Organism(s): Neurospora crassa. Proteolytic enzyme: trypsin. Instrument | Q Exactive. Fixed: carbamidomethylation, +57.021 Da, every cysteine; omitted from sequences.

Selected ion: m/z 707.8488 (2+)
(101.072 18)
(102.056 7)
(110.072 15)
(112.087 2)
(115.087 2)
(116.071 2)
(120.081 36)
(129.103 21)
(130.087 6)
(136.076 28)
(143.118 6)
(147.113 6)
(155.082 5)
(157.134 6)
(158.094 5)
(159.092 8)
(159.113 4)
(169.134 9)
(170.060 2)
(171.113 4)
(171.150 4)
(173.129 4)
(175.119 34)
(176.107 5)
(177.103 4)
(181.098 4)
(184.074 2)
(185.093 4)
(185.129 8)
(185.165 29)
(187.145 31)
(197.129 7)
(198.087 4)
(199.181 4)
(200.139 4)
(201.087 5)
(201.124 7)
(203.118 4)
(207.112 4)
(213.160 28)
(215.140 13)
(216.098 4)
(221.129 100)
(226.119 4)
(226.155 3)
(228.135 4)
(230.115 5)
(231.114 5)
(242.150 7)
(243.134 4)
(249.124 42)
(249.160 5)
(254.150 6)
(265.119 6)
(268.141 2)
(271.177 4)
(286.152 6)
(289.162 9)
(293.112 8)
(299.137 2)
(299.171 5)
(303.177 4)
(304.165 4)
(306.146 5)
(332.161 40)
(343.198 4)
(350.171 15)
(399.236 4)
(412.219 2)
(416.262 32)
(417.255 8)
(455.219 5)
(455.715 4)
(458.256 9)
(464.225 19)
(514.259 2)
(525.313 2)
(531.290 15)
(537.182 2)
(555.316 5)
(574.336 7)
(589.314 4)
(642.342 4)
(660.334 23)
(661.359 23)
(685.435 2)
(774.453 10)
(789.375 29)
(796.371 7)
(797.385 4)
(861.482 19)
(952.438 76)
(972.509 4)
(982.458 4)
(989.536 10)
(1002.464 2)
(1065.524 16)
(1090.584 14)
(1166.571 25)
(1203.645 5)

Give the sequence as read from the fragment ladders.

Neutral mass 1413.683 Da (precursor m/z 707.8488, 2+).

y series, read from the C-terminus, starting from water plus a proton (19.018):
y1 175.119: +156.101 = R
y2 303.177: +128.058 = Q
y3 416.262: +113.085 = L/I
y4 531.290: +115.028 = D
y5 660.334: +129.044 = E
y6 789.375: +129.041 = E
y7 952.438: +163.063 = Y
y8 1065.524: +113.086 = L/I
y9 1166.571: +101.047 = T
From the end of the y ladder to the whole peptide (MH+): 248.12 = a mass that would fit F + T

Here is the b series, read from the N-terminus and starting from a proton (1.007):
b2 249.124: +248.117 = a mass that would fit F + T
b3 350.171: +101.047 = T

Combined: <gap 248.117>TLYEEDLQR. These steps give only the mass of each gap. Read L as L or I.

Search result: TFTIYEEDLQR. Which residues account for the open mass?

- TF: calculated 248.116, observed 248.117
The peptide's calculated mass is 1413.678 Da.

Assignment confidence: very strong, 99%
Interpreted peaks:
a(2): 221.129
y(7): 952.438
b(2): 249.124
b(3)-18: 332.161
F immonium: 120.081
y(1): 175.119
y(3): 416.262
internal TI-28: 187.145
y(6): 789.375
Y immonium: 136.076
y(9): 1166.571
y(5): 660.334
Q immonium: 101.072
y(8): 1065.524
y(4): 531.290
b(3): 350.171
internal TI: 215.140
internal YE: 293.112
E immonium: 102.056
internal LQ: 242.150
internal TI-18: 197.129
y(2)-17: 286.152
internal YE-28: 265.119
b(2)-18: 231.114
y(1)-17: 158.094
y(3)-17: 399.236
y(2): 303.177
y(4)-17: 514.259
internal YEED: 537.182
R-17 immonium: 112.087